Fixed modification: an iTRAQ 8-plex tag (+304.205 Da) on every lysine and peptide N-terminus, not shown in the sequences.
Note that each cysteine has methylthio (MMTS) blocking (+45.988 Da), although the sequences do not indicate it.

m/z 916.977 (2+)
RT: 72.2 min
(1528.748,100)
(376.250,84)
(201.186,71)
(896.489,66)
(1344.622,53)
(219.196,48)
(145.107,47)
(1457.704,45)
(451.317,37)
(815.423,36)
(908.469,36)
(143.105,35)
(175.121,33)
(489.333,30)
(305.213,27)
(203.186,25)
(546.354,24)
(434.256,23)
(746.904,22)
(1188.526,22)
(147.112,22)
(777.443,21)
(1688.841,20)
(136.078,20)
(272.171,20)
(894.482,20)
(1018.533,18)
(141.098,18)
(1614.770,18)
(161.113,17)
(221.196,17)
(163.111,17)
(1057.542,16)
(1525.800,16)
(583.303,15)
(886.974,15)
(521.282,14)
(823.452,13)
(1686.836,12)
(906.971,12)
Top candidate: ALGVEEDMAHTSIR (prob. 90%)
Modified residues: only the fixed ones | Elemental formula: C70[13C]7H129N22[15N]O26S | Calculated mass: 1831.9405 Da | Share of listed intensity explained: 34% | Backbone bonds with an ion: 6 of 13 | Observed mass: 1831.939 Da
Assigned peaks: 175.12 (y1); 305.21 (cleaved tag); 376.25 (b1); 489.33 (b2); 546.35 (b3); 815.42 (y7); 908.47 (p-NH3++); 1018.53 (b7); 1188.53 (y10); 1344.62 (y12); 1457.70 (y13)

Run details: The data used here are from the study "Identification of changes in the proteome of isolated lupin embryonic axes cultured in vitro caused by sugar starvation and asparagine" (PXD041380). The study covers Lupinus albus and Lupinus mutabilis. Recorded for this sample: material: embryonic axes; time: 96 h in vitro culture; medium: Heller medium. Cleavage enzyme: trypsin. Mass spectrometer: Q Exactive.